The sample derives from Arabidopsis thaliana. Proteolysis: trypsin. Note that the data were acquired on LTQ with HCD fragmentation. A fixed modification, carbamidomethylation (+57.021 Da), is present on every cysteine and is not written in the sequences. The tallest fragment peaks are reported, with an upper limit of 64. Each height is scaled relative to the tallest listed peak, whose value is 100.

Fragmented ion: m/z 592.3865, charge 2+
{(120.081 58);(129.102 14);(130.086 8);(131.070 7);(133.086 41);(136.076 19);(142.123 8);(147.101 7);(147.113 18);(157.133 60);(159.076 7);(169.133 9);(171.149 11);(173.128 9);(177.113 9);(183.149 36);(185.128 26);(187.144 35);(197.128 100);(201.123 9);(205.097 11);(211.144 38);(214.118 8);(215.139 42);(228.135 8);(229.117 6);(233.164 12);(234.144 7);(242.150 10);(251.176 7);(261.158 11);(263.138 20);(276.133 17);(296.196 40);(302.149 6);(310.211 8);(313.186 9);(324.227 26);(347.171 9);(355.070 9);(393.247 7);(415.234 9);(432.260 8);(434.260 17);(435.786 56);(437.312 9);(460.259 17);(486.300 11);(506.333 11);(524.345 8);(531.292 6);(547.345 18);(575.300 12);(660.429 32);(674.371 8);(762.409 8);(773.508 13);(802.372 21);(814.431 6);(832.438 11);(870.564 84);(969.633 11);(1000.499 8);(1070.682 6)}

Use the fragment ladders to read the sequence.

The precursor, m/z 592.3865 with charge state 2+, has neutral mass 1182.758 Da.

y series read C-terminus first; origin at water plus a proton (19.018):
y1 147.113: +128.095 = K
y2 234.144: +87.031 = S
y4 434.260: +200.116 = a gap that could be L/I + S, or T + V
y5 547.345: +113.085 = L/I
y6 660.429: +113.084 = L/I
y7 773.508: +113.079 = L/I
y8 870.564: +97.056 = P
y9 969.633: +99.069 = V
y10 1070.682: +101.049 = T
From the last y ion to the intact peptide (MH+): 113.08 = L/I

From a start of one proton (1.007), the b ions read from the N-terminal end:
b2 215.139: +214.132 = a gap that could be L/I + T
b? 524.345: +309.206 = residues left unassigned

What the steps support is LTVPLLL<gap 200.116>SK; they leave the rest open. L is written for L/I.

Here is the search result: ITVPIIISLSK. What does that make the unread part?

- SL: calculated 200.116, observed 200.116
Whole peptide: calculated 1182.759 Da, measured 1182.758.

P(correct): 0.99
Explained peaks: 147.113 -> y1 +K; 234.144 -> y2 +S; 434.260 -> y4 +SL; 547.345 -> y5 +I; 660.429 -> y6 +I; 773.508 -> y7 +I; 870.564 -> y8 +P; 435.786 -> y8 2+; 969.633 -> y9 +V; 1070.682 -> y10 +T; 215.139 -> b2 +IT; 524.345 -> b5 +VPI; 129.102 -> y1-H2O; 130.086 -> y1-NH3; 197.128 -> b2-H2O; 296.196 -> b3-H2O; 393.247 -> b4-H2O; 506.333 -> b5-H2O; 187.144 -> a2; 173.128 -> TV-CO internal; 183.149 -> PI-CO internal; 201.123 -> TV internal; 211.144 -> PI internal; 310.211 -> VPI internal; 324.227 -> PII internal; 437.312 -> PIII internal